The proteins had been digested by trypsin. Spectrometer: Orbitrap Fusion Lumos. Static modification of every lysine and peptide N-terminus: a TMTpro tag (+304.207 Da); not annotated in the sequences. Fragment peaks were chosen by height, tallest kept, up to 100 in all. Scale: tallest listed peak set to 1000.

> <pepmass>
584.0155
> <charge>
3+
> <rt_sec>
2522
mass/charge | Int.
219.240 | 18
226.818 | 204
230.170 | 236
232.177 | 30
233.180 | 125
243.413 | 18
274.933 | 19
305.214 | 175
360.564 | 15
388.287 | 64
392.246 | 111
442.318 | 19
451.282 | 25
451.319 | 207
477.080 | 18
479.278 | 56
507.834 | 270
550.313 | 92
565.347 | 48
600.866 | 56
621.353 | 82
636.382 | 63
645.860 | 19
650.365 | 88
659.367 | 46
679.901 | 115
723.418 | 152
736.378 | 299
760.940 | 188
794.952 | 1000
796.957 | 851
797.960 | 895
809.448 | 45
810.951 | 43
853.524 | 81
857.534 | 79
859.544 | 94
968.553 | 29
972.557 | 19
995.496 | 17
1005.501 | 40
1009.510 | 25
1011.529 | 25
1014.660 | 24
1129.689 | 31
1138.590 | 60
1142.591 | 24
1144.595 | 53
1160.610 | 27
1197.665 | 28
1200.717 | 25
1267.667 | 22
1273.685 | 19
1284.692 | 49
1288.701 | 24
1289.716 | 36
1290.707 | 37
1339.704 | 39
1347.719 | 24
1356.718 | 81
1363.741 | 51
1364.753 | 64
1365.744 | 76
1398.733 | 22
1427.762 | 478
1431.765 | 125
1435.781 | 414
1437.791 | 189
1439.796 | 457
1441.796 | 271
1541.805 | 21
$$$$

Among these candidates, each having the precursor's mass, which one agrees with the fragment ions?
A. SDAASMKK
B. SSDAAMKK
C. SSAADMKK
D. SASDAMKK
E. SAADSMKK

Final answer: C, SSAADMKK. b and y ions with a match: 8 for A, 10 for B, 16 for C, 11 for D and 8 for E.

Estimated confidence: very strong, 99%
Peak labels: [(305.214, "cleaved tag"), (392.246, "b1"), (442.318, "y2++"), (451.282, "a2"), (451.319, "y1"), (479.278, "b2"), (507.834, "y3++"), (550.313, "b3"), (565.347, "y4++"), (600.866, "y5++"), (621.353, "b4"), (636.382, "y6++"), (650.365, "b7++"), (679.901, "y7++"), (736.378, "b5"), (1014.660, "y3"), (1129.689, "y4"), (1200.717, "y5")]